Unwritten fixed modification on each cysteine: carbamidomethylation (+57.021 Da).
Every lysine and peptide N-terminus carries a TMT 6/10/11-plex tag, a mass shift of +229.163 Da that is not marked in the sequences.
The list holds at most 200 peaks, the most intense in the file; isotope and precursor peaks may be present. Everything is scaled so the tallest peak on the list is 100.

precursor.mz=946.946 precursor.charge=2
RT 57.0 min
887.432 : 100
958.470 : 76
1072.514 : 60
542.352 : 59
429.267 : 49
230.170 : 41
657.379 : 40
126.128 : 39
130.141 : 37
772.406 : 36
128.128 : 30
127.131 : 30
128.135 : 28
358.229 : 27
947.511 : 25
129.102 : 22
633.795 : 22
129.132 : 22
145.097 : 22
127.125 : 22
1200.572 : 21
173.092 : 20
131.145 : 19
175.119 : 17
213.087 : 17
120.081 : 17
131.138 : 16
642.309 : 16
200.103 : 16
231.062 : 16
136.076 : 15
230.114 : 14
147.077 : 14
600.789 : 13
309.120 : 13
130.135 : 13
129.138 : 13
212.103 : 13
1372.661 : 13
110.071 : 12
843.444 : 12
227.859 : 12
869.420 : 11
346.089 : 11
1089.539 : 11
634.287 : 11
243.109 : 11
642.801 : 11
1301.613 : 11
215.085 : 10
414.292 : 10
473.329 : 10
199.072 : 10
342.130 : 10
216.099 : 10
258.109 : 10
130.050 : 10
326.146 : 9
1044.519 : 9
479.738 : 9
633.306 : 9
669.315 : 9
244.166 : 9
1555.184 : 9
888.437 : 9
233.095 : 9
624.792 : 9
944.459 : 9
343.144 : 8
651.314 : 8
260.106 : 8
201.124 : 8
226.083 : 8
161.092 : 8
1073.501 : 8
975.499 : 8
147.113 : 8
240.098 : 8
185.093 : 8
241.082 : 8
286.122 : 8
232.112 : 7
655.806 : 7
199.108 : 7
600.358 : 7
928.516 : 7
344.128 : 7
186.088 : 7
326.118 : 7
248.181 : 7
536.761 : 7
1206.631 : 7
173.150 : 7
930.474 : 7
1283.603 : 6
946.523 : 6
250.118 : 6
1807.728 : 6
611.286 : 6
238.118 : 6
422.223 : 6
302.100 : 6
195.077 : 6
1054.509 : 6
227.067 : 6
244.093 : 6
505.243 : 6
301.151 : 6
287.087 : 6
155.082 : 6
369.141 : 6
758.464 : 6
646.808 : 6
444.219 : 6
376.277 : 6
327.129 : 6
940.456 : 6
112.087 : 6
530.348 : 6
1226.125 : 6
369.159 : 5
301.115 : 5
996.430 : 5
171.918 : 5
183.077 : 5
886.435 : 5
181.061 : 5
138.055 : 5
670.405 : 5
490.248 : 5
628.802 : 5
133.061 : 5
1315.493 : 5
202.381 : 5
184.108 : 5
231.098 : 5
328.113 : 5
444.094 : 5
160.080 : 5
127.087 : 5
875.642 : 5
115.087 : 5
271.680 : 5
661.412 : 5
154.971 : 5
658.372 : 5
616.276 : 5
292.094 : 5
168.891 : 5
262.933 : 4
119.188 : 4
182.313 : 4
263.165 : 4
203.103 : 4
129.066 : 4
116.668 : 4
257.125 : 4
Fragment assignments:
126.13	reporter
127.13	reporter
127.13	reporter
128.13	reporter
128.14	reporter
129.13	reporter
129.14	reporter
130.14	reporter
130.14	reporter
131.14	reporter
131.15	reporter
161.09	y2
230.17	whole tag
301.12	internal DAN
301.15	internal QTA
302.10	internal DDA
346.09	internal DDD
358.23	b1
429.27	b2
542.35	b3
657.38	b4
772.41	b5
869.42	b6-H2O
887.43	b6
888.44	b6 isotope
930.47	a7
940.46	b7-H2O
958.47	b7
1044.52	a8
1054.51	b8-H2O
1072.51	b8
1200.57	b9
1283.60	b10-H2O
1301.61	b10
1372.66	b11
Matches:
1) QAIDDDANQTAQMTAA (0.99)
Theoretical neutral mass: 1891.8785 Da
Cleavages seen: 12 of 15
Source protein: Electron transfer flavoprotein subunit beta (Etfb, Q8MR58)
Organism: Drosophila melanogaster
Observed mass: 1891.877 Da
Cleavage: one end was not made by the enzyme
Order not fixed by the main ion series: Q12-T14

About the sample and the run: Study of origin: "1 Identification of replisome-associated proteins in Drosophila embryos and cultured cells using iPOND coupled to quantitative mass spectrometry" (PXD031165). Sample source (organism): Drosophila melanogaster. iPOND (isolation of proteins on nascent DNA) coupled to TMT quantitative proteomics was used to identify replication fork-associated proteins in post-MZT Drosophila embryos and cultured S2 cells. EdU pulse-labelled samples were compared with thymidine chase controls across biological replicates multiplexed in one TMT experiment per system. Recorded for this sample: extract: iPOND streptavidin pull-down of EdU-labelled nascent chromatin; multiplexed conditions: EdU pulse and thymidine chase replicates. Proteolytic enzyme: trypsin. The technique used to fragment the peptides was HCD.